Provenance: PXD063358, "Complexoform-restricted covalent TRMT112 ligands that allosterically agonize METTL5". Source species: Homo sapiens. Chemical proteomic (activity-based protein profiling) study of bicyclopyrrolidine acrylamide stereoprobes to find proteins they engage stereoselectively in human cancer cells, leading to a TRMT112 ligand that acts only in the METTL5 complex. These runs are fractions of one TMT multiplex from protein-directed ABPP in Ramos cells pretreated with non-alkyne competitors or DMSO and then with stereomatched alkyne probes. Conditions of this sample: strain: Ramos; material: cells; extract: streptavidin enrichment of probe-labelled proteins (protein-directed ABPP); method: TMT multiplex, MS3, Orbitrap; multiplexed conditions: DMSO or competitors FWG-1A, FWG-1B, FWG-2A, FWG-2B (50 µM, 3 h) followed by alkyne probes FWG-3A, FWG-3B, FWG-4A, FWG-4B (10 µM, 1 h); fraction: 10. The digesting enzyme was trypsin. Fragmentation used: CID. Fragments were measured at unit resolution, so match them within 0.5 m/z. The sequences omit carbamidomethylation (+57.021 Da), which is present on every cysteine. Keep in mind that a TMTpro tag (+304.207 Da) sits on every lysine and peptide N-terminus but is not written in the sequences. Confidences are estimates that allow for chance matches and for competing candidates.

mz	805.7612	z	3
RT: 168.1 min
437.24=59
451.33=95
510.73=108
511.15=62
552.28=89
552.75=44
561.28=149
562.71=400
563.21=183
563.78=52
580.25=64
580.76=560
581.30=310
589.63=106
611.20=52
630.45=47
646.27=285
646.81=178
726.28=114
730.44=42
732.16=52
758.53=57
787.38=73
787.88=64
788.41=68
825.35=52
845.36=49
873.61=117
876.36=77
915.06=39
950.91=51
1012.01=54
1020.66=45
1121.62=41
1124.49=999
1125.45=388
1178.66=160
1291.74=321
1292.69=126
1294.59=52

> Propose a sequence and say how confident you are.
VLLQDFTGIPAMVDFAAM(ox)R
Conf.: 0.99
Other possibilities: none

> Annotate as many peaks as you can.
y(10) (1124.49) | y(10) 2+ (562.71) | y(10) 13C (1125.45) | b(9) (1291.74) | b(9) 2+ (646.27) | b(8) (1178.66) | b(7) 2+ (561.28) | b(9) 13C (1292.69) | b(5) (873.61) | y(6) (726.28) | b(6) 2+ (510.73) | b(4) (758.53) | b(16) 2+ (1012.01) | y(5) (611.20) | y(7) (825.35) | y(12) (1294.59) | b(3) (630.45) | b(6) (1020.66) | b(7) (1121.62)